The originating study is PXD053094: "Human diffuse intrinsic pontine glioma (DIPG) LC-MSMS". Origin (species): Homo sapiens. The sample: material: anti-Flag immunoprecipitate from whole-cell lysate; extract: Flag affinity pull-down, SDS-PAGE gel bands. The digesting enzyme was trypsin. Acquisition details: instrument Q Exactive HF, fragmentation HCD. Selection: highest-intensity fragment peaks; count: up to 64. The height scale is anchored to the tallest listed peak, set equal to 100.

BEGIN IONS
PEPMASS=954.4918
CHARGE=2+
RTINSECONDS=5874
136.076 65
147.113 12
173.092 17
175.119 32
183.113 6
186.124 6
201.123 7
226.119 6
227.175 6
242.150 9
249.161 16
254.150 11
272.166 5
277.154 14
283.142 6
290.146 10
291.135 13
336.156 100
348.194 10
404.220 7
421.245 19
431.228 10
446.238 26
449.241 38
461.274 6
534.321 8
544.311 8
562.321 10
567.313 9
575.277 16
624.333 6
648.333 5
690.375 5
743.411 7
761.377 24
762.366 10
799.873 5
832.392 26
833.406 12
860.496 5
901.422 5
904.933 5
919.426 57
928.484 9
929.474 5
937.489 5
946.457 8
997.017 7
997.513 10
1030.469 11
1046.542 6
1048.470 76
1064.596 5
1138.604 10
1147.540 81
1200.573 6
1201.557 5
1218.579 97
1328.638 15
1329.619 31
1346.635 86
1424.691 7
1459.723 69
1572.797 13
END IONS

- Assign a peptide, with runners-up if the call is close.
  TAYILQAVESAWEGVDR (0.90)

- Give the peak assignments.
  y_1: 175.119
y_2: 290.146
y_4: 446.238
y_5: 575.277
y_7: 832.392
y_8: 919.426
y_9: 1048.470
y_10: 1147.540
y_11: 1218.579
y_12: 1346.635
y_13: 1459.723
y_14: 1572.797
b_2: 173.092
b_3: 336.156
b_4: 449.241
b_5: 562.321
b_6: 690.375
b_8: 860.496
y_8-H2O: 901.422
y_9-H2O: 1030.469
y_11-H2O: 1200.573
y_11-NH3: 1201.557
y_12-H2O: 1328.638
y_12-NH3: 1329.619
b_4-H2O: 431.228
b_5-H2O: 544.311
b_7-H2O: 743.411
a_4: 421.245
int(IL): 227.175
int(LQ): 242.150
int(YI-CO): 249.161
int(YI): 277.154
int(AYI): 348.194
int(AYIL): 461.274
imm. Y: 136.076

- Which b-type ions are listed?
  b2, b3, b4, b5, b6 and b8.

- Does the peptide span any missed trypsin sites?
  There are none.

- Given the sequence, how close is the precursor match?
  From the calculated m/z, 954.4785, an error of +13.9 ppm follows.

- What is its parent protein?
  Activating signal cointegrator 1 complex subunit 2 (ASCC2, Q9H1I8), residues 392 to 408.